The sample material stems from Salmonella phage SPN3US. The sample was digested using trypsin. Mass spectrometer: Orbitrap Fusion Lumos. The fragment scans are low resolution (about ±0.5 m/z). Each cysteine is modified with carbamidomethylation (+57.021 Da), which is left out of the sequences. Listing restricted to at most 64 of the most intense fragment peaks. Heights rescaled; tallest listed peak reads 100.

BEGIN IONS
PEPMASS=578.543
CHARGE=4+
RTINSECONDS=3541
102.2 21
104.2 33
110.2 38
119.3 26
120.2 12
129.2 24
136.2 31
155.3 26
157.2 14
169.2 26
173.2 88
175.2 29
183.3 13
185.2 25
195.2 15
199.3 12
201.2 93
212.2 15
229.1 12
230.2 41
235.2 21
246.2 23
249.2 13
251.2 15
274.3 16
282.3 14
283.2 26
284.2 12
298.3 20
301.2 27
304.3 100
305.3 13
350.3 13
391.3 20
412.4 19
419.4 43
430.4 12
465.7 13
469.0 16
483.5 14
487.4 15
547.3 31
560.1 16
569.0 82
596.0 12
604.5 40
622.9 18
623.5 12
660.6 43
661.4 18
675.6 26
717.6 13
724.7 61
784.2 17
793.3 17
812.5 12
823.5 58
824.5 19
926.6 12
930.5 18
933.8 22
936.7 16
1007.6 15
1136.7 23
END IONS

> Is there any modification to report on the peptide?
No, none to report.

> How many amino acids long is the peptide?
Its length is 21 residues.

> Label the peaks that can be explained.
104.2 imm. M | 110.2 imm. H | 136.2 imm. Y | 157.2 y1-H2O | 173.2 a2 | 175.2 y1 | 201.2 b2 | 274.3 y4++ | 304.3 y2 | 412.4 y6++ | 419.4 y3 | 469.0 y7++ | 547.3 y4 | 660.6 y5 | 661.4 y5 isotope | 724.7 y13++ | 784.2 y14-H2O++ | 793.3 y14++ | 823.5 y6 | 824.5 y6 isotope | 933.8 y17++ | 936.7 y7 | 1007.6 y8

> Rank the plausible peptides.
  AEMNPALHPGQSAAIYLKDER | high

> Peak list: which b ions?
b2.

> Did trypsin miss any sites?
Missed cleavage count: 1; located after K18.

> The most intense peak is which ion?
Ion: y2. m/z: 304.3. Corresponds to the last 2 residues (ER), charge 1+.

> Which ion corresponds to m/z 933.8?
The ion at m/z 933.8 is y17++, corresponding to the last 17 residues (PALHPGQSAAIYLKDER), charge 2+.